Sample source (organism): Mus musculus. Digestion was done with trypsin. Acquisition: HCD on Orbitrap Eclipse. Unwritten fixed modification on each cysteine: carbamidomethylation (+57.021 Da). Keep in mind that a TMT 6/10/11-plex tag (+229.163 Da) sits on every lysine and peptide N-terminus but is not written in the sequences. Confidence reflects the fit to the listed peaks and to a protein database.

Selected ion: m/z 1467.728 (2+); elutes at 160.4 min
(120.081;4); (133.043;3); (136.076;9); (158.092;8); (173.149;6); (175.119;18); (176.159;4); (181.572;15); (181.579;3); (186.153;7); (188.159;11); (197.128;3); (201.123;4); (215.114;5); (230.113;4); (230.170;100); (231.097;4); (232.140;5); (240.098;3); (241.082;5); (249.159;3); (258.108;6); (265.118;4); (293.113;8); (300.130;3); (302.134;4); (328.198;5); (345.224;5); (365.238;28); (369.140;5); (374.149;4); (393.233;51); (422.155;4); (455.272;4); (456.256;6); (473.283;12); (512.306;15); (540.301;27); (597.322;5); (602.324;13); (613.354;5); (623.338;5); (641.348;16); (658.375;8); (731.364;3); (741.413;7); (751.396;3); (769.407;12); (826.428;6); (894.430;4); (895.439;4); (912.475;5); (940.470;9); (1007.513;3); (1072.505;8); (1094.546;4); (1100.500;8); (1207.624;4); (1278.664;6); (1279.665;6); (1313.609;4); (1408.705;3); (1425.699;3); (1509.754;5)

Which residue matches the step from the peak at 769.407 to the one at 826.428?
The interval measures 57.021 and matches glycine (G), residue mass 57.021.

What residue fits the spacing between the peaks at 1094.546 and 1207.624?
Observed 113.078, residue mass 113.084, matched to leucine or isoleucine (L/I).

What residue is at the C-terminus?
R, that is, arginine.

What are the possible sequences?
{"YFTQGNCVNLTEALSLYEEQLGR": "high"}

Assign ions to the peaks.
120.081 = F immonium; 133.043 = C(cam) immonium; 136.076 = Y immonium; 158.092 = y_1-NH3; 175.119 = y_1; 201.123 = int LS; 215.114 = y_2-NH3; 230.113 = int TQ; 230.170 = intact tag; 231.097 = int TE; 232.140 = y_2; 240.098 = int EQ-H2O; 258.108 = int EQ; 265.118 = int YE-CO; 293.113 = int YE; 300.130 = int QGN; 302.134 = int TEA; 328.198 = y_3-NH3; 345.224 = y_3; 365.238 = a_1; 374.149 = int NCV; 393.233 = b_1; 422.155 = int YEE; 455.272 = y_4-H2O; 456.256 = y_4-NH3; 473.283 = y_4; 512.306 = a_2; 540.301 = b_2; 602.324 = y_5; 613.354 = a_3; 623.338 = b_3-H2O; 641.348 = b_3; 731.364 = y_6; 741.413 = a_4; 751.396 = b_4-H2O; 769.407 = b_4; 826.428 = b_5; 894.430 = y_7; 895.439 = y_7 isotope; 912.475 = a_6; 940.470 = b_6; 1007.513 = y_8; 1072.505 = a_7; 1094.546 = y_9; 1100.500 = b_7; 1207.624 = y_10; 1278.664 = y_11; 1279.665 = y_11 isotope; 1313.609 = b_9

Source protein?
Spermine synthase (Sms, P97355), residues 312 to 334.